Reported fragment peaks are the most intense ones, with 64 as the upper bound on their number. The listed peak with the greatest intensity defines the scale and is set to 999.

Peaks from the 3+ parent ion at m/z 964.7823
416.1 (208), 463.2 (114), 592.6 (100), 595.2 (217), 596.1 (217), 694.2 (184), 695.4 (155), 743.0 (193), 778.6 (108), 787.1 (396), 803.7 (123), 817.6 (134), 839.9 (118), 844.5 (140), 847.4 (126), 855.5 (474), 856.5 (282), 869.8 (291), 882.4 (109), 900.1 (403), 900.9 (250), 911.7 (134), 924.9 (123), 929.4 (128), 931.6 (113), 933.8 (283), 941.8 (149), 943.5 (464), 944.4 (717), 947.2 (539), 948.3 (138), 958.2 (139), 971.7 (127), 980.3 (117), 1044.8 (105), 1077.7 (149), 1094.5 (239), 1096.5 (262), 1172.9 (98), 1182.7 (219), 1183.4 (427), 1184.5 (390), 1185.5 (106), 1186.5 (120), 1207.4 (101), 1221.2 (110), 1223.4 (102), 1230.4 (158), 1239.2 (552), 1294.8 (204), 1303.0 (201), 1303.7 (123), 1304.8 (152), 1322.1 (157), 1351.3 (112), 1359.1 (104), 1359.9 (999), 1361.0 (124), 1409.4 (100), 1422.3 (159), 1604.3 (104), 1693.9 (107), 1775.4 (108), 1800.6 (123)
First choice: [+229.1629]-WTC[+57.0215]TSSGSSPQYNIC[+57.0215]EQ[+0.9840]M[+15.9949]IQIR (30%) / [+229.1629]-WTC[+57.0215]TSSGSSPQYNIC[+57.0215]EQM[+15.9949]IQ[+0.9840]IR (10%) / something unlisted (60%)
The site of the modification is ambiguous.
Observed mass: 2891.325 Da
Assigned peaks, assuming the first:
  416.1 y3 or b1
  743.0 y11^2
  855.5 y13^2
  900.1 b14^2
  1094.5 y8
  1096.5 b8
  1182.7 b18^2
  1183.4 b9
  1184.5 b9 M+1
  1207.4 y9
  1239.2 y21^2 or b19^2
  1303.0 b20^2
  1359.9 b21^2

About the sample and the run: Organisms in this study: Homo sapiens and Mus musculus. The sample: material: hippocampus; tmt channels: Ubqln2 knockout and wild type littermates mixed; method: TMT10-plex SPS-MS3, Orbitrap Fusion; fraction: 11. Peptides were generated by digestion with trypsin. Fragmentation mode: CID. Fragment m/z values are accurate only to about 0.5.